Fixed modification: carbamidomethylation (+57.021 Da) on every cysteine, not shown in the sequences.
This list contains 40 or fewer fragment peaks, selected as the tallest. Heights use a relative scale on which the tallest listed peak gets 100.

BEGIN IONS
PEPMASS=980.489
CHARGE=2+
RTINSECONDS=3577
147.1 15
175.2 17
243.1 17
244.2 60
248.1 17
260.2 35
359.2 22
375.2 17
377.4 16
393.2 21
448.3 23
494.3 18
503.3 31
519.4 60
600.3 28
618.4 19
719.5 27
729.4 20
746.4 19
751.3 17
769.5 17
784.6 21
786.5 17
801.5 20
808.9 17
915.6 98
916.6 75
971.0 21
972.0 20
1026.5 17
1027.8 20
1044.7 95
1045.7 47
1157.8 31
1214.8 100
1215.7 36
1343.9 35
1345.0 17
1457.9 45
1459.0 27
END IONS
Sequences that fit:
* SGVMQNEGIEPVTVAAETK - confident, 99%
Modifications: none
Explained intensity: 70%
Bonds covered: 15 of 18
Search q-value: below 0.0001
Protein: Acetyl-CoA acetyltransferase (TGME49_301120, A0A125YTZ3)
Location: 212-230
Measured neutral mass: 1958.963 Da
Residues the ladder does not order: S1-V3, P11-V12
Annotation:
  1214.8 y12
  915.6 y9
  1044.7 y10
  244.2 b3
  519.4 y5
  1457.9 y14
  1215.7 y12 isotope
  1343.9 y13
  503.3 b5
  1157.8 y11
  600.3 b6-NH3
  1459.0 y14 isotope
  719.5 y7
  448.3 y4
  784.6 y15-H2O++
  801.5 y8-NH3
  729.4 b7-NH3
  746.4 b7
  618.4 y6
  248.1 y2
  1345.0 y13 isotope
  786.5 b8-NH3
  375.2 b4
  377.4 y3
  147.1 y1

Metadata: The material is from Toxoplasma gondii. Enzymatic digestion was performed using trypsin. MS instrument: Orbitrap Eclipse. Expect fragment mass errors of up to 0.5 m/z.